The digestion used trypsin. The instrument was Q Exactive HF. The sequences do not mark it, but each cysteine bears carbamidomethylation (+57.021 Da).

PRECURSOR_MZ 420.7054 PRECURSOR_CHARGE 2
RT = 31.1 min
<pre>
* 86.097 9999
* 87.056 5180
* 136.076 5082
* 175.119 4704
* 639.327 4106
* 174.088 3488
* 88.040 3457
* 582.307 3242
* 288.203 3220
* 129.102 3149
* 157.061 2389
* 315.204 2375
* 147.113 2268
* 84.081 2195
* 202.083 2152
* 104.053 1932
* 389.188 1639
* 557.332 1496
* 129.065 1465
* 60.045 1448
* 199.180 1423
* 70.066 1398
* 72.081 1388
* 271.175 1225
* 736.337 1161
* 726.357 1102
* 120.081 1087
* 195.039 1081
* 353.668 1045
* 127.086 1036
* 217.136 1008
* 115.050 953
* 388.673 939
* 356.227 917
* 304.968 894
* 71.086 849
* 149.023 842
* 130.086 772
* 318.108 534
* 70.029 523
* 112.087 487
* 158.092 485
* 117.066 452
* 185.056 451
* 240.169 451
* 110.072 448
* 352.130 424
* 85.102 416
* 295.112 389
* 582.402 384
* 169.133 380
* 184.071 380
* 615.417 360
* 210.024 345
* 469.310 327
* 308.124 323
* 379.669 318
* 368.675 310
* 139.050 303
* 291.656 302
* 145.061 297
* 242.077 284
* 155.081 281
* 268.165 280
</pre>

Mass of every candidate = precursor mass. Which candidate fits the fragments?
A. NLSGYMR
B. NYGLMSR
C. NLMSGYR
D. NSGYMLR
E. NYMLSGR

D
The b and y ion matches total 2 for A, 2 for B, 2 for C, 7 for D and 2 for E.

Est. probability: 0.95
Ions assigned:
- 175.12: y(1) +R
- 288.20: y(2) +L
- 582.31: y(4) +YM
- 291.66: y(4)++
- 639.33: y(5) +G
- 726.36: y(6) +S
- 202.08: b(2) +NS
- 158.09: y(1)-NH3
- 271.18: y(2)-NH3
- 184.07: b(2)-H2O
- 185.06: b(2)-NH3
- 242.08: b(3)-NH3
- 87.06: a(1)
- 174.09: a(2)
- 117.07: internal-SG-CO
- 145.06: internal-SG
- 295.11: internal-YM
- 308.12: internal-SGY
- 352.13: internal-GYM
- 60.05: imm S
- 86.10: imm L/I
- 104.05: imm M
- 112.09: imm R-NH3
- 136.08: imm Y